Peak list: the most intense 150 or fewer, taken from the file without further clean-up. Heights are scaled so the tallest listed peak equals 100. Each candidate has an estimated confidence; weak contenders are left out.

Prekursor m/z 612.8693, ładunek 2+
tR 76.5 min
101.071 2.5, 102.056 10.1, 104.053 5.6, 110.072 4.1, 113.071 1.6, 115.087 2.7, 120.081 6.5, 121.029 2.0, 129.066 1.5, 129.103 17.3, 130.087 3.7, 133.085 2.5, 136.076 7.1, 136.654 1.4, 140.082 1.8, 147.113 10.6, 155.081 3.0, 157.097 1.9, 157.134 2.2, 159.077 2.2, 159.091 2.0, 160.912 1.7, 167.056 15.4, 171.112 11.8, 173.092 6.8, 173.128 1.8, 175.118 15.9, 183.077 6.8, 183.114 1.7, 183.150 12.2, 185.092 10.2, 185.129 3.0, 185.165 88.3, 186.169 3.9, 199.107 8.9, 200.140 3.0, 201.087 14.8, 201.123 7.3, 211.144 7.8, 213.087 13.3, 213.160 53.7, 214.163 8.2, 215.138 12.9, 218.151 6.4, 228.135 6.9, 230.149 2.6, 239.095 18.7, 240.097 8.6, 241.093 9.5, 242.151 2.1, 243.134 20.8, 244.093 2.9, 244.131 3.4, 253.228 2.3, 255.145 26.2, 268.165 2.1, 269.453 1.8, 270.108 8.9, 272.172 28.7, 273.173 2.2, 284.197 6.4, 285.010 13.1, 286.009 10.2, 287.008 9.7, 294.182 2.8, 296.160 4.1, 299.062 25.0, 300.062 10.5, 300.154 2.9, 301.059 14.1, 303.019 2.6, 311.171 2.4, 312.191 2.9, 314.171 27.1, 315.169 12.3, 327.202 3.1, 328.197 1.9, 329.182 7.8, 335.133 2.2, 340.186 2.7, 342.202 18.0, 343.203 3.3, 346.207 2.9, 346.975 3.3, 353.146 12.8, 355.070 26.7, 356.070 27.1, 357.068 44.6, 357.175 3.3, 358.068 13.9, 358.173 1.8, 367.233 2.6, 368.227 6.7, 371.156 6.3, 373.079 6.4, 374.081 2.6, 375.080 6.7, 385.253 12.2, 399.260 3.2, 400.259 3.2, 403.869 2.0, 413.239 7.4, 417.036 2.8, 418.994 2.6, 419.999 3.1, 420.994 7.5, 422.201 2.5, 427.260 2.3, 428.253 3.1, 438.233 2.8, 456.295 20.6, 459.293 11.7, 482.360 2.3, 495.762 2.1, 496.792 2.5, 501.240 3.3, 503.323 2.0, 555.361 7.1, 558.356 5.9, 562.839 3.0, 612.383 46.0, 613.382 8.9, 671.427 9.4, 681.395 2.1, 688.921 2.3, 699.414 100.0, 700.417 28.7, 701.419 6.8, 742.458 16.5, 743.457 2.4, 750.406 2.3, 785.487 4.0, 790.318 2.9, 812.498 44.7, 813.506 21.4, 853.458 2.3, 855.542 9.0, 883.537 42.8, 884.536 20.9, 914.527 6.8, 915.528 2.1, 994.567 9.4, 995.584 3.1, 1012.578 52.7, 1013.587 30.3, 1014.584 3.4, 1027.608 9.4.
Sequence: VLEALSGVALPR 99%
Molecular formula: C55H97N15O16
Theoretical neutral mass: 1223.7238 Da
Mass error: +0.2 ppm
Bond coverage: 9 of 11
Labelled peaks: y7 at 699.41; a2 at 185.17; b2 at 213.16; y10 at 1012.58; y8 at 812.50; y9 at 883.54; y10+i at 1013.59; y2 at 272.17; y7+i at 700.42; int(LEA) at 314.17; y2-17 at 255.15; y8+i at 813.51; y9+i at 884.54; int(LE) at 243.13; y4 at 456.30; b3 at 342.20; int(GV-28) at 129.10; y1 at 175.12; int(EA) at 201.09; int(LE-28) at 215.14; int(SGVA) at 315.17; int(LP-28) at 183.15; y3 at 385.25; int(VA) at 171.11; Imm-E at 102.06; y10-18 at 994.57; b2+i at 214.16; int(LP) at 211.14; int(ALSG) at 329.18; b4 at 413.24; int(LS) at 201.12; y5 at 555.36; int(GVA) at 228.14; y7+2i at 701.42; int(EA-28) at 173.09; int(EA-18) at 183.08; y3-17 at 368.23; int(VAL) at 284.20; int(LEA-18) at 296.16; a2+i at 186.17; y10+2i at 1014.58; int(SGV) at 244.13; b3+i at 343.20; int(AL) at 185.13; y2+i at 273.17; int(AL-28) at 157.13; int(GV) at 157.10; int(LS-28) at 173.13; int(LS-18) at 183.11

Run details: Organism of origin: Homo sapiens. HEPES/NP-40 lysis, reduction, alkylation, in-solution trypsin digestion, C18 desalting, SCX fractionation, Fe-IMAC phosphopeptide enrichment; EASY-nLC C18 nano-LC on a Q Exactive, positive-mode DDA top-10 HCD, 110 min gradient. Sample conditions: material: primary macrophages; treatment: influenza A virus infection (H3N2 Udorn); time: 6 h; extract: phosphopeptide enrichment (iron affinity); method: Q Exactive positive DDA top10 HCD, 110 min gradient. Tandem mass spectra were obtained by HCD.